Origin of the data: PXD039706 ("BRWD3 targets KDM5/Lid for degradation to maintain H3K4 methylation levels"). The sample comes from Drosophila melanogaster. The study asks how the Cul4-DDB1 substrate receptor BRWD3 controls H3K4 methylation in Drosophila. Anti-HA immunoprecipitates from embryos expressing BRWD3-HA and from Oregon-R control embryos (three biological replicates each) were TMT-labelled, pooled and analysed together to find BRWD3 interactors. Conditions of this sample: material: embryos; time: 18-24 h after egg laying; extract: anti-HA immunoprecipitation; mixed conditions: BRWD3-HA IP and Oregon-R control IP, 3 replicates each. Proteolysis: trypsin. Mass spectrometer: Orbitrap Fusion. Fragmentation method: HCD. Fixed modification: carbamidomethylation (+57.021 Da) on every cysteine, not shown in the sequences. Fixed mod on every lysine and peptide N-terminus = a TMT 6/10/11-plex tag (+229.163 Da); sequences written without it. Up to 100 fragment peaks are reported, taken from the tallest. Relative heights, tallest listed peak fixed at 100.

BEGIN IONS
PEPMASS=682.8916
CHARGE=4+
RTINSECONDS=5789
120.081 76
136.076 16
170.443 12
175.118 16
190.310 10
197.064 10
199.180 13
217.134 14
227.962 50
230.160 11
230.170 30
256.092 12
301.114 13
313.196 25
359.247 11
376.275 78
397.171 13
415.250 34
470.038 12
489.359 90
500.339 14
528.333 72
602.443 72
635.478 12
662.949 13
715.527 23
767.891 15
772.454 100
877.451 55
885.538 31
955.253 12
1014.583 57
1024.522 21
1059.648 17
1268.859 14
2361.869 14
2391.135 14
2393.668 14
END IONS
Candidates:
- GQLPFIELNGEEIADSAIIIK (confidence 0.99)
Chemical formula: C119[13C]8H208N26[15N]2O37 | Monoisotopic mass: 2727.5464 Da | Error: -3.3 ppm | Matched intensity: 63% | Cleavages seen: 9 of 20 | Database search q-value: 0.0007 | Precursor neutral mass: 2727.537 Da | Order not fixed by the main ion series: G1-Q2, P4-F5, L8-A17
Ions assigned:
ion	m/z
y1	376.275
y2	489.359
y3	602.443
y4	715.527
b2	415.250
b3	528.333
b5	772.454
b6	885.538
b7	1014.583
y1-NH3	359.247
a3	500.339
NGE internal	301.114
imm F	120.081
intact tag	230.170